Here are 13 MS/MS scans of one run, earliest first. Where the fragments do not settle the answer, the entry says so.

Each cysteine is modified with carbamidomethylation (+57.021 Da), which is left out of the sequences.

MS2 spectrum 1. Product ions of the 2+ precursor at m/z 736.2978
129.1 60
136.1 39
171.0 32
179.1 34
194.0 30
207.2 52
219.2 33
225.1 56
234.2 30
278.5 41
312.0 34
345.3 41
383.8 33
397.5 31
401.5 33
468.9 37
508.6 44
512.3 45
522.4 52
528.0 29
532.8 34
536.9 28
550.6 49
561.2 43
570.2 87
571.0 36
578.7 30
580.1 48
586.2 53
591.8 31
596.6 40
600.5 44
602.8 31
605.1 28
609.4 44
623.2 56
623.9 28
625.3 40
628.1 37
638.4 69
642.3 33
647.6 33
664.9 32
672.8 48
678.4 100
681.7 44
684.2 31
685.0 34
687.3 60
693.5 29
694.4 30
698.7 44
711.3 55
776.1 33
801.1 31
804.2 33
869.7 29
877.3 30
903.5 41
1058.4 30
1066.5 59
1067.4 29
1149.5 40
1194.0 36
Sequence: HST[+79.9663]YSSSASSYSK - 0.60 / HSTY[+79.9663]SSSASSYSK - 0.25 / HS[+79.9663]TYSSSASSYSK - 0.10
These differ only in where the modification sits.
Assigned peaks for the first candidate: 687.3 (prec-H3PO4^2), 129.1 (y1-H2O), 1066.5 (y10), 225.1 (b2), 207.2 (b2-H2O), 903.5 (y9), 1149.5 (y11-H3PO4), 136.1 (Imm-Y), 642.3 (y6), 397.5 (y3), 234.2 (y2), 1067.4 (y10 M+1)

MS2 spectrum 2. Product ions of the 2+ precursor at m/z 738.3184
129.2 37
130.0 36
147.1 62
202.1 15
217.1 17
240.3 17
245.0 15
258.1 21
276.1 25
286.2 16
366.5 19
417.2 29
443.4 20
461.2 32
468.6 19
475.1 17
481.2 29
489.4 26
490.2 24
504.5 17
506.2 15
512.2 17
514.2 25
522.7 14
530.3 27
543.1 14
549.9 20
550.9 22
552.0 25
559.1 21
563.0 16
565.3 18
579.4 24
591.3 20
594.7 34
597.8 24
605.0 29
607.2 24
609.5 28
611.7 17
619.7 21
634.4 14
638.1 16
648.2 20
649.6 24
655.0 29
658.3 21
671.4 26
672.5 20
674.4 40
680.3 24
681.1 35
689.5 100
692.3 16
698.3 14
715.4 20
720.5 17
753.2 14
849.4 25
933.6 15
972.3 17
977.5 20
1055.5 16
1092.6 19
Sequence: S[+79.9663]SEDKEETTIEK - 0.80 / SS[+79.9663]EDKEETTIEK - 0.15
These differ only in where the modification sits.
Assigned peaks for the first candidate: 689.5 (prec-H3PO4^2), 147.1 (y1), 129.2 (y1-H2O), 655.0 (y11^2), 481.2 (b4-H2O), 489.4 (y8^2), 276.1 (y2), 849.4 (y7), 258.1 (y2-H2O), 658.3 (b6-H3PO4), 977.5 (y8), 591.3 (y5), 1092.6 (y9), 720.5 (y6), 286.2 (b3-H3PO4)

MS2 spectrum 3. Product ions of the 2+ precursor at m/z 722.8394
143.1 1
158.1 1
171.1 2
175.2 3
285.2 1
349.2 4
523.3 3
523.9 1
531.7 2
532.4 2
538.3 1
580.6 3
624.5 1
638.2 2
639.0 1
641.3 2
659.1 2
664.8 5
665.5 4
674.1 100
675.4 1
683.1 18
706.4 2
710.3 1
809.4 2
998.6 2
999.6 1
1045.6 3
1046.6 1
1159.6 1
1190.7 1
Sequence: VANPRVS[+79.9663]YESSR - 0.98
Assigned peaks: 674.1 (prec-H3PO4^2), 349.2 (y3), 523.3 (y8-H2O^2), 175.2 (y1), 580.6 (y9^2), 1045.6 (y8-H2O), 638.2 (y10^2), 531.7 (y9-H3PO4^2), 171.1 (b2), 998.6 (b9-H3PO4), 809.4 (y7-H3PO4), 641.3 (y5), 706.4 (b7-H3PO4), 710.3 (y6-H3PO4), 999.6 (b9-H3PO4 M+1)

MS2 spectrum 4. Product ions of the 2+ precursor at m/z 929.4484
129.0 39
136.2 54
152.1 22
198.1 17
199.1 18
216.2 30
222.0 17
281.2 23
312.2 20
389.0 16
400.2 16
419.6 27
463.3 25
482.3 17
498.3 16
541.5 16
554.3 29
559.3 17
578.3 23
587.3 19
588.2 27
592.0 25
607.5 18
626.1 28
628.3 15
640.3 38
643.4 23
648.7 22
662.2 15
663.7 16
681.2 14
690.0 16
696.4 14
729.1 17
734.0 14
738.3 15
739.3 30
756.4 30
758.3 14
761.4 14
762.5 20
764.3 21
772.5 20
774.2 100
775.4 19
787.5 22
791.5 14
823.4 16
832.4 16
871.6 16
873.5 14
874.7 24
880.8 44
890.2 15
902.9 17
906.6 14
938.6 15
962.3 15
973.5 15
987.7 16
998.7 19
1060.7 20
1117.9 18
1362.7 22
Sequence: SKS[+79.9663]NPFGSAKPVDTQSK - 0.80 / S[+79.9663]KSNPFGSAKPVDTQSK - 0.20
These differ only in where the modification sits.
Assigned peaks for the first candidate: 774.2 (y7), 880.8 (prec-H3PO4^2), 129.0 (y1-H2O), 756.4 (y7-H2O), 216.2 (b2), 463.3 (y4), 578.3 (y5), 643.4 (b6-H3PO4), 787.5 (b8-H3PO4), 1060.7 (y10), 775.4 (y7 M+1), 199.1 (b2-NH3), 198.1 (b2-H2O), 559.3 (y11^2), 973.5 (y9), 738.3 (y14^2)

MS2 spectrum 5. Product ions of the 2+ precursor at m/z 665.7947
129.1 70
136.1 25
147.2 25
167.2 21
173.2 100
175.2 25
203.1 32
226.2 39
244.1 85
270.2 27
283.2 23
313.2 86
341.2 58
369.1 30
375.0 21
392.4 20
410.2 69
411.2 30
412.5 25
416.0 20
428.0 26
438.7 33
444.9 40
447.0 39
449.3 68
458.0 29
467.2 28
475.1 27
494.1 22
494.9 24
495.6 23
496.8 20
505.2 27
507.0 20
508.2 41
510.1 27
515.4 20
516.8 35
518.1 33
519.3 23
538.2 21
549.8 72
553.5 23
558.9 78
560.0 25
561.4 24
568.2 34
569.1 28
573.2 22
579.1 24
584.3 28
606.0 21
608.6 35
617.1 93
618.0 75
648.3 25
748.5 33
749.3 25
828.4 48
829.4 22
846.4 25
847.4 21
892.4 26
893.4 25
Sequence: SDTT[+79.9663]PIKPS[+79.9663]PK - 0.75 / S[+79.9663]DTTPIKPS[+79.9663]PK - 0.10 / SDT[+79.9663]TPIKPS[+79.9663]PK - 0.10
These differ only in where the modification sits.
Assigned peaks for the first candidate: 617.1 (prec-H3PO4^2), 313.2 (y3-H3PO4), 244.1 (y2), 129.1 (y1-H2O), 410.2 (y4-H3PO4), 508.2 (y4), 226.2 (y2-H2O), 748.5 (y7-H3PO4), 203.1 (b2), 467.2 (b4-H2O), 147.2 (y1), 846.4 (y7), 175.2 (a2), 538.2 (y5-H3PO4)

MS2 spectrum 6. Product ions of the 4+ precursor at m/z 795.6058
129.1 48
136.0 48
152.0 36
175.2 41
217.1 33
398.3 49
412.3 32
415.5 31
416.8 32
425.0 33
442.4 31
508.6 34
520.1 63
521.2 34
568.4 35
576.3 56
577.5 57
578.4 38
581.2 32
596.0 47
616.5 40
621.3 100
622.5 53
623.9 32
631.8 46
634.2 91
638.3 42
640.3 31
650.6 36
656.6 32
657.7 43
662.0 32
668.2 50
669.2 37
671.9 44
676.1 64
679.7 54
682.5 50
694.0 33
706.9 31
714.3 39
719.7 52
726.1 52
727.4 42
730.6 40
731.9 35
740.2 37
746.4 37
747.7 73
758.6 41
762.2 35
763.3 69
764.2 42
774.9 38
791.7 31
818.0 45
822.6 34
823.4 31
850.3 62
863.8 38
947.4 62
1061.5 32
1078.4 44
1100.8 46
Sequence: KSSVAALS[+79.9663]PFTNNHHASSGQNNSENSEER - 0.60 / KSSVAALSPFT[+79.9663]NNHHASSGQNNSENSEER - 0.10 / KSS[+79.9663]VAALSPFTNNHHASSGQNNSENSEER - 0.10 / KS[+79.9663]SVAALSPFTNNHHASSGQNNSENSEER - 0.10
These differ only in where the modification sits.
Assigned peaks for the first candidate: 634.2 (y5), 763.3 (y6), 520.1 (y4), 850.3 (y7), 1078.4 (y9), 764.2 (y6 M+1), 175.2 (y1)

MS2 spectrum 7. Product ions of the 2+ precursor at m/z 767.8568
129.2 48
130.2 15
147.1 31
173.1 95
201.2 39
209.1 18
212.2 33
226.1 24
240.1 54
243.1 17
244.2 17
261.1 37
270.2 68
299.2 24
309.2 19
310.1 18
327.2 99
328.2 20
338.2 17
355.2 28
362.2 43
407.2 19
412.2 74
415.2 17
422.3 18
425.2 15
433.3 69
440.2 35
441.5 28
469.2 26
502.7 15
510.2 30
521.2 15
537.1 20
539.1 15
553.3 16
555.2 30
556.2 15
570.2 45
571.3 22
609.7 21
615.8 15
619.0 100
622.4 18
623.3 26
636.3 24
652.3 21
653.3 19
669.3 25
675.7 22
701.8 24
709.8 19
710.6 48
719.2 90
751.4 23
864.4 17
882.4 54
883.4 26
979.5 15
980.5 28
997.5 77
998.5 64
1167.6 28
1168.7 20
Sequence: SLS[+79.9663]GIDNPTHATNK - 0.98
Assigned peaks: 619.0 (y12-H3PO4^2), 327.2 (b4-H3PO4), 173.1 (a2), 719.2 (prec-H3PO4^2), 997.5 (y9), 433.3 (y4), 270.2 (b3-H3PO4), 882.4 (y8), 129.2 (y1-H2O), 570.2 (y5), 362.2 (y3), 201.2 (b2), 261.1 (y2), 440.2 (b5-H3PO4), 147.1 (y1), 555.2 (b6-H3PO4), 510.2 (a5), 1167.6 (y11), 883.4 (y8 M+1), 669.3 (b7-H3PO4), 571.3 (y5 M+1), 1168.7 (y11 M+1), 415.2 (y4-H2O), 244.2 (y2-NH3), 243.1 (y2-H2O), 864.4 (b8), 553.3 (y5-NH3), 556.2 (b6-H3PO4 M+1), 425.2 (b4)

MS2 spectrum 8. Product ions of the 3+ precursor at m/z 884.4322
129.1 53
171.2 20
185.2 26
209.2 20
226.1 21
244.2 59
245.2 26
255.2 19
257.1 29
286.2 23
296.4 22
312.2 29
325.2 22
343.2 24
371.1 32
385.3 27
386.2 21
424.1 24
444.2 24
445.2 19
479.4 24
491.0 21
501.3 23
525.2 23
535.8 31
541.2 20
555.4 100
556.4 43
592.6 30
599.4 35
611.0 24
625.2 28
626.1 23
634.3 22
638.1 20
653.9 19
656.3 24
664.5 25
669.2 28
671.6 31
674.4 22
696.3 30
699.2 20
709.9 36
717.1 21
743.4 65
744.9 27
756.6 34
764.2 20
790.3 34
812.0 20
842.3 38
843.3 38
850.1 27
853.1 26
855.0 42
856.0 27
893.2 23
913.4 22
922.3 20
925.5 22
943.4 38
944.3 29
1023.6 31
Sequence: KQQPTGDSTPSGTATNS[+79.9663]AVSTPLTPK - 0.30 / KQQPTGDSTPSGT[+79.9663]ATNSAVSTPLTPK - 0.25 / KQQPTGDSTPSGTAT[+79.9663]NSAVSTPLTPK - 0.25 / KQQPTGDSTPS[+79.9663]GTATNSAVSTPLTPK - 0.15
These differ only in where the modification sits.
Assigned peaks for the first candidate: 555.4 (y5), 743.4 (y7), 244.2 (y2), 129.1 (y1-H2O or b2^2), 556.4 (y5 M+1), 855.0 (y17^2), 842.3 (b8), 943.4 (b9), 599.4 (y12-H3PO4^2), 257.1 (b2), 385.3 (b3), 656.3 (y6), 925.5 (b9-H2O), 913.4 (y9), 634.3 (b13-H2O^2), 226.1 (y2-H2O)

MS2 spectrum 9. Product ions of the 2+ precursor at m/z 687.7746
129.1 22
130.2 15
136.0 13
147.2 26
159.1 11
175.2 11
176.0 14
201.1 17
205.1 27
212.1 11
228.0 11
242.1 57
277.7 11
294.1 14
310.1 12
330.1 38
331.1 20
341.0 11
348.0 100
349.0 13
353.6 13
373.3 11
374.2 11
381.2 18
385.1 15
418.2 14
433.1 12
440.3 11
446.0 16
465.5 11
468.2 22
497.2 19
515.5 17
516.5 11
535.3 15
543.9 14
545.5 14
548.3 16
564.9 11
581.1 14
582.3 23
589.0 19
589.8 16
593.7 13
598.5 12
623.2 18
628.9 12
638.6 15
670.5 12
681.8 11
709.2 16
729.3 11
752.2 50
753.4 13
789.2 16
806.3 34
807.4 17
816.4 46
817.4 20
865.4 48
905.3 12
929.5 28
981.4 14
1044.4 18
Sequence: S[+79.9663]YDISM[+15.9949]NSSFK - 0.95 / SY[+79.9663]DISM[+15.9949]NSSFK - 0.05
These differ only in where the modification sits.
Assigned peaks for the first candidate: 348.0 (b3-H3PO4), 816.4 (y7), 929.5 (y8), 147.2 (y1), 582.3 (y5), 468.2 (y4), 129.1 (y1-H2O), 331.1 (b2), 817.4 (y7 M+1), 381.2 (y3), 1044.4 (y9), 446.0 (b3), 294.1 (y2), 136.0 (Imm-Y), 729.3 (y6)

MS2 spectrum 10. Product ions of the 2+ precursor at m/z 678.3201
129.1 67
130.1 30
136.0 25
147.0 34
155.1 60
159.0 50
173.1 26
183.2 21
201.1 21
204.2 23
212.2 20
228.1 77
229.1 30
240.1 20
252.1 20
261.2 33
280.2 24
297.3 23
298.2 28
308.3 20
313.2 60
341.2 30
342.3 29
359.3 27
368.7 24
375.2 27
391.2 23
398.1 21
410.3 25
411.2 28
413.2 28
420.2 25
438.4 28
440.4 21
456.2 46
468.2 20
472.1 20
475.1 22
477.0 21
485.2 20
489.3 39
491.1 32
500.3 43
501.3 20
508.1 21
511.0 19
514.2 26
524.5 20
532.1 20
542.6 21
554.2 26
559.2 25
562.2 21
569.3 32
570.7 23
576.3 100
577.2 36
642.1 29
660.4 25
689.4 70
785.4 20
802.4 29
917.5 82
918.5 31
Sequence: TGS[+79.9663]IDLISNNNK - 0.95 / T[+79.9663]GSIDLISNNNK - 0.05
These differ only in where the modification sits.
Assigned peaks for the first candidate: 576.3 (y5), 917.5 (y8), 228.1 (b3-H3PO4), 689.4 (y6), 129.1 (y1-H2O), 159.0 (b2), 456.2 (b5-H3PO4), 489.3 (y4), 577.2 (y5 M+1), 147.0 (y1), 261.2 (y2), 569.3 (b6-H3PO4), 918.5 (y8 M+1), 341.2 (b4-H3PO4), 802.4 (y7), 298.2 (a3), 411.2 (a4), 375.2 (y3), 554.2 (b5), 559.2 (y5-NH3)

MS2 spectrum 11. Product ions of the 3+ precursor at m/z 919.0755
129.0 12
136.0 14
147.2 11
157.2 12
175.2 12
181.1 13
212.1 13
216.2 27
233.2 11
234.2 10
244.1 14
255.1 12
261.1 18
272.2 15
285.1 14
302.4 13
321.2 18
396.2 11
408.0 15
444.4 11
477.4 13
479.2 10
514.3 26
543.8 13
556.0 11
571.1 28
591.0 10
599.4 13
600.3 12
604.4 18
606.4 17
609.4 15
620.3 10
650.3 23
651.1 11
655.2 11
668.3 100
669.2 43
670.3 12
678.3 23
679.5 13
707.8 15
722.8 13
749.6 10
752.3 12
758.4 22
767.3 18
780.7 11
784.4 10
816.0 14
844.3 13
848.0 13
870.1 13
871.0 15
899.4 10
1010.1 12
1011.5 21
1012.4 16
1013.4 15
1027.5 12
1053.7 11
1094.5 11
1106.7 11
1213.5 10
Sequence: SQSQTYDSISHTQNS[+79.9663]PFVPYSSSK - 0.75 / SQSQTYDSISHT[+79.9663]QNSPFVPYSSSK - 0.05
These differ only in where the modification sits.
Assigned peaks for the first candidate: 668.3 (y6), 669.2 (y6 M+1), 571.1 (y5), 650.3 (y6-H2O), 678.3 (b6-NH3), 1011.5 (y9), 767.3 (y7), 321.2 (y3), 1012.4 (y9 M+1), 408.0 (y4), 285.1 (b3-H2O), 136.0 (Imm-Y), 129.0 (y1-H2O), 651.1 (y6-H2O M+1), 147.2 (y1)

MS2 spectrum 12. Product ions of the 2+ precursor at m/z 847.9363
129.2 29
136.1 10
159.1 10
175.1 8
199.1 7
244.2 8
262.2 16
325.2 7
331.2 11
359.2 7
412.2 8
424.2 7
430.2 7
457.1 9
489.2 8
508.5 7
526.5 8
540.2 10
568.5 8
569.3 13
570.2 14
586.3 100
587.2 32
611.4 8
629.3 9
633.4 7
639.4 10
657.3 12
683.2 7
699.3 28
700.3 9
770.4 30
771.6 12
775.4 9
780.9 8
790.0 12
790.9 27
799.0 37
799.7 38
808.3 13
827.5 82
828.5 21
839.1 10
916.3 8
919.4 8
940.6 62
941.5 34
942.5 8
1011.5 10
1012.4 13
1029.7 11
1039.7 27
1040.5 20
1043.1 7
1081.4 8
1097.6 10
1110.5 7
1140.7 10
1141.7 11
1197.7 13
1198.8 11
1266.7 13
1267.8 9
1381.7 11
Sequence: KSDS[+79.9663]GTVLGAIPLNSR - 0.95
Assigned peaks: 586.3 (y5), 827.5 (y8), 940.6 (y9), 799.0 (prec-H3PO4^2), 941.5 (y9 M+1), 587.2 (y5 M+1), 770.4 (y7 or b8-H3PO4), 699.3 (y6), 1039.7 (y10), 828.5 (y8 M+1), 262.2 (y2), 1197.7 (y12), 1266.7 (y13-H3PO4), 569.3 (y5-NH3), 657.3 (b7-H3PO4), 1381.7 (y14-H3PO4), 1198.8 (y12 M+1), 331.2 (b3), 639.4 (b6-NH3), 1011.5 (b11-H3PO4), 839.1 (prec-H2O^2), 1140.7 (y11), 1267.8 (y13-H3PO4 M+1), 457.1 (b5-H3PO4), 700.3 (y6 M+1), 611.4 (b13-H3PO4^2), 568.5 (y5-H2O), 244.2 (y2-H2O), 489.2 (y4), 175.1 (y1), 683.2 (y13^2), 199.1 (b2-NH3), 359.2 (y3-NH3)

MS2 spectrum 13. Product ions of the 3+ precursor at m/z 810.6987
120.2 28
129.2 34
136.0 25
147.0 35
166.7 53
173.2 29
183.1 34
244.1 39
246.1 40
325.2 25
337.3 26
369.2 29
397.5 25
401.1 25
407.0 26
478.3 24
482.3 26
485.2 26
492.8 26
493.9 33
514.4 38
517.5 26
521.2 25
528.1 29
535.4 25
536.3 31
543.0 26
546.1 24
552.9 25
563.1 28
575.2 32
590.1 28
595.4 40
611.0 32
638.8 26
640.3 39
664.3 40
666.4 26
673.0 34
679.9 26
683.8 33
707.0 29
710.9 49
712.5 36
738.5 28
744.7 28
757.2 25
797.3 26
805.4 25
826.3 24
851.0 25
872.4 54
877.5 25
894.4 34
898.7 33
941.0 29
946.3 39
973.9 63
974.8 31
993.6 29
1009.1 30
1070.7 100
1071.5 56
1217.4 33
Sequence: TSGAPIGS[+79.9663]FDEAFPTENDNKPR - 0.75 / TS[+79.9663]GAPIGSFDEAFPTENDNKPR - 0.05 / T[+79.9663]SGAPIGSFDEAFPTENDNKPR - 0.05
These differ only in where the modification sits.
Assigned peaks for the first candidate: 1070.7 (y9), 1071.5 (y9 M+1), 872.4 (y7), 246.1 (b3), 514.4 (y4), 673.0 (y17^3 or y18-H3PO4^3), 1217.4 (y10), 1009.1 (y17^2), 120.2 (Imm-F)

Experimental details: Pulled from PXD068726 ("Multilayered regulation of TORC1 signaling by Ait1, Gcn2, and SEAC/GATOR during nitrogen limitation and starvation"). Organism of origin: Saccharomyces cerevisiae. The study examines how the TORC1 regulators Ait1, Gcn2 and SEAC/GATOR tune TORC1 signalling in budding yeast as cells shift from glutamine to proline medium and then to complete nitrogen starvation. Phosphoproteomics, with total protein measured from the enrichment flow-through, is compared across mutant strains and nitrogen conditions. Digestion of the proteins employed trypsin. The spectra were recorded on Orbitrap Fusion Lumos. Fragments were measured at unit resolution, so match them within 0.5 m/z.